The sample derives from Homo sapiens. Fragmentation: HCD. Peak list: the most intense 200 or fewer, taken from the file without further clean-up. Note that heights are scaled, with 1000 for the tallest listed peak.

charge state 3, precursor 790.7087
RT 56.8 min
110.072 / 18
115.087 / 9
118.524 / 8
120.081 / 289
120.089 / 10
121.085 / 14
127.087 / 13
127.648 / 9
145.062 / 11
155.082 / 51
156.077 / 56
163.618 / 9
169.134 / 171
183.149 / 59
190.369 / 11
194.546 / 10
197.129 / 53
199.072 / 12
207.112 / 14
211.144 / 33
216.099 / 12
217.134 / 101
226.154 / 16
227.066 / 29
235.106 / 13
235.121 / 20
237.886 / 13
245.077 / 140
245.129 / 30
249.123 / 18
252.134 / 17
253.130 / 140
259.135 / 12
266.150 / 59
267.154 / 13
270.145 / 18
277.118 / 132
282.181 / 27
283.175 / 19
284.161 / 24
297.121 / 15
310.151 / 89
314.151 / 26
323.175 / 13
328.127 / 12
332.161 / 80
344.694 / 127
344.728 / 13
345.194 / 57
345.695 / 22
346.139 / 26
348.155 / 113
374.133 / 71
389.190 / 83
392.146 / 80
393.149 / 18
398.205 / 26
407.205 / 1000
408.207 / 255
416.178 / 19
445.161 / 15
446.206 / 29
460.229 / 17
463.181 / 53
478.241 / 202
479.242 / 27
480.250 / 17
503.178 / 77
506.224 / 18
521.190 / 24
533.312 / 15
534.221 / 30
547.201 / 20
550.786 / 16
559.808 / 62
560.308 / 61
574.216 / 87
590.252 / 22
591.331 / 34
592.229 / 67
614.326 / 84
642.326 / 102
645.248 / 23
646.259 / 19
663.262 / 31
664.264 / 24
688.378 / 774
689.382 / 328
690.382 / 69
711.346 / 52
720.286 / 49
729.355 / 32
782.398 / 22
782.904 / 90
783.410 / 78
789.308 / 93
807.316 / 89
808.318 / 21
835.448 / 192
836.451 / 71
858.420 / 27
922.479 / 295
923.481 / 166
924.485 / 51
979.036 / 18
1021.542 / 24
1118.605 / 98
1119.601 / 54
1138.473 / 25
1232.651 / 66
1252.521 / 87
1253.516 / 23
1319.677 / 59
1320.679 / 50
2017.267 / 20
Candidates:
  EDFEAAGSPFSGGPVSFPLAPGPH [99%]
Modified residues: none; Formula: C109H152N26O34; Monoisotopic mass: 2369.0964 Da; Error: +3.3 ppm; Matched intensity: 86%; From protein: POU domain, class 5, transcription factor 1 (POU5F1, Q01860); Location: 296-319; Precursor neutral mass: 2369.104 Da; Stretches of unproven order: E1-D2, P9-F10
Peak identities: 407.205 y4, 688.378 y7, 689.382 y7+i, 922.479 y9, 120.081 F immonium, 408.207 y4+i, 478.241 y5, 835.448 y8, 169.134 PV-CO internal, 923.481 y9+i, 245.077 b2, 253.130 y2, 277.118 FE internal, 344.694 y7²⁺, 348.155 FEA internal, 217.134 PF-CO internal, 1118.605 y11, 310.151 y3, 807.316 b8, 574.216 b5-H2O, 1252.521 b13, 392.146 b3, 332.161 SPF internal, 503.178 b4-H2O, 374.133 b3-H2O, 836.451 y8+i, 690.382 y7+2i, 592.229 b5, 1232.651 y13, 559.808 y11²⁺, 560.308 y11²⁺+i, 1319.677 y14, 183.149 PL-CO internal, 266.150 PVS-H2O internal, 345.194 y7²⁺+i, 156.077 y1, 1119.601 y11+i, 197.129 PV internal, 463.181 DFEA internal, 155.082 GP internal, 924.485 y9+2i, 1320.679 y14+i, 720.286 b7, 591.331 y6, 211.144 PL internal, 663.262 b6, 245.129 PF internal, 446.206 PFSGG internal, 227.066 b2-H2O, 282.181 PLA internal, 479.242 y5+i, 314.151 SPF-H2O internal, 1138.473 b11, 1021.542 y10, 664.264 b6+i, 284.161 PVS internal, 521.190 b4, 1253.516 b13+i, 645.248 b6-H2O, 782.398 y16²⁺, 345.695 y7²⁺+2i, 808.318 b8+i, 235.121 y2-H2O, 249.123 FE-CO internal, 110.072 H immonium, 393.149 b3+i, 252.134 PGP internal, 480.250 y5+2i, 533.312 PLAPGP internal, 207.112 FS-CO internal, 121.085 F immonium+i, 267.154 PVS-H2O internal+i, 127.087 GP-CO internal, 235.106 FS internal, 216.099 AGS internal, 145.062 GS internal